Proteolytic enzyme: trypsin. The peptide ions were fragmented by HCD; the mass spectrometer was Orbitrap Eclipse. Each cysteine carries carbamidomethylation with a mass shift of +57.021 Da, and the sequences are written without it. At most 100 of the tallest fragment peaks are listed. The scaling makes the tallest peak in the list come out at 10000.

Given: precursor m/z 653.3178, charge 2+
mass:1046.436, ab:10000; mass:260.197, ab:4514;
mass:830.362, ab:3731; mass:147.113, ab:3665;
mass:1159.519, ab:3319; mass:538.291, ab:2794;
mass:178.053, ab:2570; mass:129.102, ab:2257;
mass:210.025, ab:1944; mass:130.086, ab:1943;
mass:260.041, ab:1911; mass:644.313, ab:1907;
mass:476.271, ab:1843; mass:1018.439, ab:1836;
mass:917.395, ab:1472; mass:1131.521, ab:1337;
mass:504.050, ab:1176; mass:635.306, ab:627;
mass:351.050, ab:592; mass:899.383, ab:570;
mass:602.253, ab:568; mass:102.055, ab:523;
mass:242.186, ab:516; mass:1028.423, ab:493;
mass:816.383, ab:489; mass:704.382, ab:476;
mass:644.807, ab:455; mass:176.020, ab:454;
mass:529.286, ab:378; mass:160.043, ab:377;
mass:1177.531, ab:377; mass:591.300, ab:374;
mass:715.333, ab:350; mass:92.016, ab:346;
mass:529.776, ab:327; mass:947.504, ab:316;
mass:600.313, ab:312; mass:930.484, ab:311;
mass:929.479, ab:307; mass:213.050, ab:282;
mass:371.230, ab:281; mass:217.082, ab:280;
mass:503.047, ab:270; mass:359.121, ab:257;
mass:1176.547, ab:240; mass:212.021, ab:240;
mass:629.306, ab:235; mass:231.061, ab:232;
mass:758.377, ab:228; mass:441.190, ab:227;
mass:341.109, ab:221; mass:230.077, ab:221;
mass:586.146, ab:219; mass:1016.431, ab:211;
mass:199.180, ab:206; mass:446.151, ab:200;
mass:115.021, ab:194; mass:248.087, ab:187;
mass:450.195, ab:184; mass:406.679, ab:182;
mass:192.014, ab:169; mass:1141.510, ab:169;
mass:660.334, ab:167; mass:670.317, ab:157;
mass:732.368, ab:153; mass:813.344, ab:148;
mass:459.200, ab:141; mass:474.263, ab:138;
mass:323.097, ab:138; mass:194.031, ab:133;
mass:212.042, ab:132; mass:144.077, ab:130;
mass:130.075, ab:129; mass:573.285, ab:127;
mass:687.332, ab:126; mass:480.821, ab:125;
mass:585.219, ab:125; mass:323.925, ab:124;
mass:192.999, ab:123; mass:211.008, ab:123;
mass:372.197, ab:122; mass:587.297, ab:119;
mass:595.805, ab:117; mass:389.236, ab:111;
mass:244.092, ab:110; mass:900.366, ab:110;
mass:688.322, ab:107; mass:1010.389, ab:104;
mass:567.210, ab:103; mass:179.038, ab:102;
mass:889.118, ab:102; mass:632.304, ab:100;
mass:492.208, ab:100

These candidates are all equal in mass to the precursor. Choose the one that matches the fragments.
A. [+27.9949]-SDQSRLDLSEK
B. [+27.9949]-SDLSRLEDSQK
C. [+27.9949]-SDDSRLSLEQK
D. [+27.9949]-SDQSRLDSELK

[+27.9949]-SDQSRLDSELK, option D. Series b and y, matched ions: 15 for A, 5 for B, 5 for C and 20 for D.

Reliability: 90%
Labelled peaks:
immonium E: 102.055
y1-H2O: 129.102
y1-NH3: 130.086
y1: 147.113
b2-H2O: 213.050
SE internal: 217.082
b2: 231.061
y2-H2O: 242.186
DQ internal: 244.092
y2: 260.197
b3-H2O: 341.109
b3: 359.121
y3-H2O: 371.230
QSR internal: 372.197
y3: 389.236
b7-H2O++: 406.679
b4: 446.151
b8-H2O++: 450.195
b8++: 459.200
y8++: 474.263
y4: 476.271
y9-H2O++: 529.286
y9-NH3++: 529.776
y9++: 538.291
y5-H2O: 573.285
b5-NH3: 585.219
y10-NH3++: 587.297
y5: 591.300
y10++: 595.805
b5: 602.253
precursor-H2O++: 644.313
precursor-NH3++: 644.807
y6: 704.382
b6: 715.333
b7-NH3: 813.344
b7: 830.362
b8-H2O: 899.383
b8-NH3: 900.366
b8: 917.395
y8-NH3: 930.484
y8: 947.504
a9: 1018.439
b9-H2O: 1028.423
b9: 1046.436
a10: 1131.521
b10-H2O: 1141.510
b10: 1159.519